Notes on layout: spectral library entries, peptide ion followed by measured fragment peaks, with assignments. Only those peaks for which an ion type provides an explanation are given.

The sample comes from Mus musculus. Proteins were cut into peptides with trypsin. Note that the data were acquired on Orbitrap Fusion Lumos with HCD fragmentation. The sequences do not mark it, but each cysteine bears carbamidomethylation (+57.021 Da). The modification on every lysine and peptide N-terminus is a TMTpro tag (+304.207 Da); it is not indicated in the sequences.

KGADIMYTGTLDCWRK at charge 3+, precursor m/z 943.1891
305.215	36	intact tag
451.321	28	y1
477.269	34	y4++
490.805	97	b4++
534.779	7	y5++
547.347	39	b5++
590.398	10	y2-NH3
612.867	37	b6++
694.399	14	b7++
709.523	8	a1
737.518	38	b1
793.499	9	y3
802.419	9	y10++
823.955	7	b10++
865.576	9	b3
924.479	12	y12++
936.508	15	y4-NH3
953.532	100	y4
980.604	52	b4
1046.017	9	y15++
1051.533	12	y5-NH3
1068.552	20	y5
1093.687	9	b5
1181.643	13	y6
1224.723	15	b6
1282.691	10	y7
1339.711	32	y8
1387.795	8	b7
1423.735	7	y9-NH3
1440.761	23	y9
1603.828	24	y10
1734.875	19	y11
1847.952	25	y12
1875.007	7	b12
How sure: confident, 99%

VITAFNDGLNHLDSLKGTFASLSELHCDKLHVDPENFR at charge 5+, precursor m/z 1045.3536
110.071	13	immonium H
120.081	7	immonium F
175.119	5	y1
262.118	2	internal FN
305.215	9	intact tag
365.192	2	internal LNH
366.177	2	internal HLD
376.288	5	a1
404.283	17	b1
436.230	7	y3
517.368	12	b2
600.403	3	b3-H2O
618.415	8	b3
645.302	5	y5-NH3
662.326	100	y5
671.443	2	b4-H2O
689.453	14	b4
743.904	4	b11++
744.403	5	b11++ 13C
777.348	6	y6
779.936	5	y10++
821.449	3	internal CDKL
836.521	9	b5
857.955	3	b13++
876.416	2	y7
892.962	2	b14-NH3++
950.565	2	b6
1013.482	9	y8
1042.540	3	y14++
1065.590	7	b7
1122.608	7	b8
1126.563	3	y9
1208.638	2	y26+++
1235.693	2	b9
1236.696	3	b9 13C
1349.743	4	b10
1359.685	2	y20++
How sure: confident, 99%